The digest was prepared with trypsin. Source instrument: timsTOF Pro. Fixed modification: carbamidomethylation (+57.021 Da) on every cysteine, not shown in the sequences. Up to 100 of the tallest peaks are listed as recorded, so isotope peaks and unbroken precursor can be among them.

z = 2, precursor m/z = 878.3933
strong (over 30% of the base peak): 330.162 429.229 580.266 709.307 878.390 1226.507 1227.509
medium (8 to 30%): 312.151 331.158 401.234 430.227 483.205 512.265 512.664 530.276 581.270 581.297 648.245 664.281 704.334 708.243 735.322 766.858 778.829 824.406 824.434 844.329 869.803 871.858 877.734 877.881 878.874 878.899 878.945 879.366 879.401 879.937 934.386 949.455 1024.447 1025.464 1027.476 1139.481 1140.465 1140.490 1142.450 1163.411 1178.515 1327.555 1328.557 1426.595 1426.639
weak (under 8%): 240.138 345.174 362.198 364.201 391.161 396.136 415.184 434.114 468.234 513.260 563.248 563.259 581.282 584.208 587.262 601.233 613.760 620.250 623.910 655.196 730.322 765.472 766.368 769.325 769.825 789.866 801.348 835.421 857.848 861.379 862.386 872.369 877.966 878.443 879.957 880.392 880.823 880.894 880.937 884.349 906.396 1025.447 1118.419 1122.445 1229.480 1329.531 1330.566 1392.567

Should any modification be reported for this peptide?
No, none.

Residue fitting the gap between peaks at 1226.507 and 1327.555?
A gap of 101.048 fits threonine (T), residue mass 101.048.

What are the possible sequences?
1. SIEVTSDSDLESMTNK (99%)

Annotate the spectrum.
312.151 -> b3-H2O, 330.162 -> b3, 345.174 -> y3-NH3, 362.198 -> y3, 401.234 -> a4, 429.229 -> b4, 512.265 -> b5-H2O, 530.276 -> b5, 563.248 -> y5-NH3, 580.266 -> y5, 581.270 -> y5 13C, 613.760 -> y11^2, 664.281 -> y12^2, 709.307 -> y6, 769.325 -> y14-H2O^2, 769.825 -> y14-NH3^2, 801.348 -> b8-H2O, 878.390 -> prec^2, 878.899 -> prec^2 13C, 879.401 -> prec^2 13C2, 906.396 -> a9, 934.386 -> b9, 1024.447 -> y9, 1025.447 -> y9 13C, 1122.445 -> y10-NH3, 1139.481 -> y10, 1140.490 -> y10 13C, 1226.507 -> y11, 1227.509 -> y11 13C, 1327.555 -> y12, 1328.557 -> y12 13C, 1426.639 -> y13

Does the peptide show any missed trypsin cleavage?
The peptide contains none.

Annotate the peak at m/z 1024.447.
The m/z 1024.447 peak is y9, meaning the last 9 residues (SDLESMTNK), charge 1+.